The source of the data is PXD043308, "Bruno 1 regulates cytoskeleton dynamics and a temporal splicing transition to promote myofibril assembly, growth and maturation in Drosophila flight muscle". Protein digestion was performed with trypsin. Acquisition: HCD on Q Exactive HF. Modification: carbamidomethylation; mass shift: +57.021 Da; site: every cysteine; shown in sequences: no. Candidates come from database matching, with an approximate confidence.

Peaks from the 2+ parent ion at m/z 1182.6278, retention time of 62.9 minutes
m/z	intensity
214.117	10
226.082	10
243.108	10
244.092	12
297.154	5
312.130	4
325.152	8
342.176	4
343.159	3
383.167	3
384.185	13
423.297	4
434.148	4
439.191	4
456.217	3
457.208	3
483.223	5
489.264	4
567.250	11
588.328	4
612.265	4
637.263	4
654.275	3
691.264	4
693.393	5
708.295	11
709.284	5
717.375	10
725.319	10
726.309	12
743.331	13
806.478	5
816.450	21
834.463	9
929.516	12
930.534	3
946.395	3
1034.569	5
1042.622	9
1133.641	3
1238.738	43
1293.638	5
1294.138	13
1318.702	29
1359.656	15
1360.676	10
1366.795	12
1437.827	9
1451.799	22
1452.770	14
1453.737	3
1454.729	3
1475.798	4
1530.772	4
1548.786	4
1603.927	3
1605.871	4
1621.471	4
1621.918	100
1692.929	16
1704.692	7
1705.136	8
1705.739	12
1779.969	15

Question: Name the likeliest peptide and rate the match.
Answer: ENVNQSAPSAQPVLIVEVENVK (99%)

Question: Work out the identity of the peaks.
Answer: y4 489.26; y5 588.33; y6 717.38; y7 816.45; y8 929.52; y9 1042.62; y11 1238.74; y12 1366.80; y13 1437.83; y15 1621.92; y16 1692.93; y17 1779.97; b2 244.09; b3 343.16; b4 457.21; b7 743.33; b15 1548.79; y15-H2O 1603.93; b2-H2O 226.08; b3-H2O 325.15; b4-H2O 439.19; b5-H2O 567.25; b6-H2O 654.28; b7-H2O 725.32; b7-NH3 726.31; b15-H2O 1530.77; int NV 214.12; int NQ 243.11; int AQP 297.15; int VNQ 342.18; int QSAP 384.19; int PVLI 423.30; int NVNQ 456.22

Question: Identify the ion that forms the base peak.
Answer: The annotation at m/z 1621.918 is y15, which stands for the last 15 residues (PSAQPVLIVEVENVK), charge 1+.

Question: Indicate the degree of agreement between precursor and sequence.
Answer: Since the calculated m/z is 1182.6239, the error works out to +3.3 ppm.

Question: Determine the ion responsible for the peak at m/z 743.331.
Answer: Peak at m/z 743.331, assigned b7: the first 7 residues (ENVNQSA), charge 1+.